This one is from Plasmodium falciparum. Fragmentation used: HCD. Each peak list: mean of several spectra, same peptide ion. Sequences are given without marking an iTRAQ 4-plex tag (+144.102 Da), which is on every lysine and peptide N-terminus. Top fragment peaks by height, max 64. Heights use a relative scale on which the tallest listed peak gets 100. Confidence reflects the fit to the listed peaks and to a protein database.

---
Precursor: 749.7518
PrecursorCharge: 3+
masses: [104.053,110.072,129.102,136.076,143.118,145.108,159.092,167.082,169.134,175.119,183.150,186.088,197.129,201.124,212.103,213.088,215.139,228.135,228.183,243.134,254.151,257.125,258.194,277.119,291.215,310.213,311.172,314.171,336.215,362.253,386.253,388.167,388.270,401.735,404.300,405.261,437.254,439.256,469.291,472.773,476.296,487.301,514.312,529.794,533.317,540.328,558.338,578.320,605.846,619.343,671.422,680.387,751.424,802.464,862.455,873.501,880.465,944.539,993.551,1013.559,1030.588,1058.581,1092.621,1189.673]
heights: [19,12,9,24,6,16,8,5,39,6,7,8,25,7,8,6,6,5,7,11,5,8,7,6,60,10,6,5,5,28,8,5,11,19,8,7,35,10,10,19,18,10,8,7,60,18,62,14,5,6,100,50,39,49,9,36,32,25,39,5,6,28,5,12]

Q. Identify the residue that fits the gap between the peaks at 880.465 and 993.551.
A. The peaks are 113.086 apart, matching leucine or isoleucine (L/I) with residue mass 113.084.

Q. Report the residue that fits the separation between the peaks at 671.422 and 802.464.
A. Difference 131.042, in line with methionine (M) (residue mass 131.040).

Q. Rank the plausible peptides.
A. IQTAIMAANPVLEAFGNAK [99%]

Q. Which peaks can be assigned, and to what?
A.
* 291.215 = y1
* 362.253 = y2
* 476.296 = y3
* 533.317 = y4
* 680.387 = y5
* 751.424 = y6
* 880.465 = y7
* 993.551 = y8
* 1092.621 = y9
* 1189.673 = y10
* 258.194 = b1
* 386.253 = b2
* 487.301 = b3
* 558.338 = b4
* 671.422 = b5
* 802.464 = b6
* 873.501 = b7
* 944.539 = b8
* 1058.581 = b9
* 862.455 = y7-H2O
* 469.291 = b3-H2O
* 540.328 = b4-H2O
* 1030.588 = a9
* 169.134 = internal-PV-CO
* 186.088 = internal-AN
* 197.129 = internal-PV
* 212.103 = internal-NP
* 215.139 = internal-LE-CO
* 243.134 = internal-LE
* 257.125 = internal-AAN
* 310.213 = internal-PVL
* 311.172 = internal-NPV
* 314.171 = internal-LEA
* 388.167 = internal-MAAN
* 439.256 = internal-PVLE
* 104.053 = immonium M
* 145.108 = intact tag

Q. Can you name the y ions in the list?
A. y1, y2, y3, y4, y5, y6, y7, y8, y9 and y10.

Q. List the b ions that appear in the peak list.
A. b1, b2, b3, b4, b5, b6, b7, b8 and b9.

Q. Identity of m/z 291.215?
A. That peak, m/z 291.215, is y1: the last residue (K), charge 1+.